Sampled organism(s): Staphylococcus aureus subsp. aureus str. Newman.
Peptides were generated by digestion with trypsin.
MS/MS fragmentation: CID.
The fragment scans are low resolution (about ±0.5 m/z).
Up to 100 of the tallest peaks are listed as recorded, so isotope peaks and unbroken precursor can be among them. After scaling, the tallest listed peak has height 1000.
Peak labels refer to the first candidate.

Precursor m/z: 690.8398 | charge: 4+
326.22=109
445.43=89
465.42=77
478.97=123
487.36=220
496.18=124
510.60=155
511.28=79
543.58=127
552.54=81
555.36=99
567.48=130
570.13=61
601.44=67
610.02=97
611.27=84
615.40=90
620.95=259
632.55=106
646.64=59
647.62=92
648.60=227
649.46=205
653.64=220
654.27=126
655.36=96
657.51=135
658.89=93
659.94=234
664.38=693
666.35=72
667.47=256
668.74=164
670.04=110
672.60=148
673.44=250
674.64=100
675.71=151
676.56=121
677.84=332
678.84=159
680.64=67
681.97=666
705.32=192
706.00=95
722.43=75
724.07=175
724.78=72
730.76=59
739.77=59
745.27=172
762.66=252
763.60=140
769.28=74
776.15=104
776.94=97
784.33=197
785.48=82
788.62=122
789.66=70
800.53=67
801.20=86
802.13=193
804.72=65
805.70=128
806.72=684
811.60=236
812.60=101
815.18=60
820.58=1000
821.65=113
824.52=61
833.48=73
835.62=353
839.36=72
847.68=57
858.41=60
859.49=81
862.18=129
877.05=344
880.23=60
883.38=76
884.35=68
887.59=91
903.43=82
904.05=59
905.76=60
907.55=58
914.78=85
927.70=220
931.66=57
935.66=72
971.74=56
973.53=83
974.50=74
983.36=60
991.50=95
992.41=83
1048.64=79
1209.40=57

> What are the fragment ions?
y3 +VHA at 326.22; y6 +GGD at 555.36; y8 +TQ at 784.33; y9 +V at 883.38; y11^2 +IH at 567.48; y13^2 +IY at 705.32; y15^2 +DD at 820.58; y16^2 +L at 877.05; y17^2 +T at 927.70; y19^2 +NQ at 1048.64; y23^3 at 835.62; b8 at 907.55; y7-17 at 666.35; y18^2 or b9-17 at 991.50; y8 M+1 at 785.48

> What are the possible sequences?
1. QQTGLHNQTLDDIYIHVTQGGDVHA, very strong

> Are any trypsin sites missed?
None were missed.

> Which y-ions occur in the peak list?
y3, y6, y8, y9, y11, y13, y15, y16, y17, y19 and y23.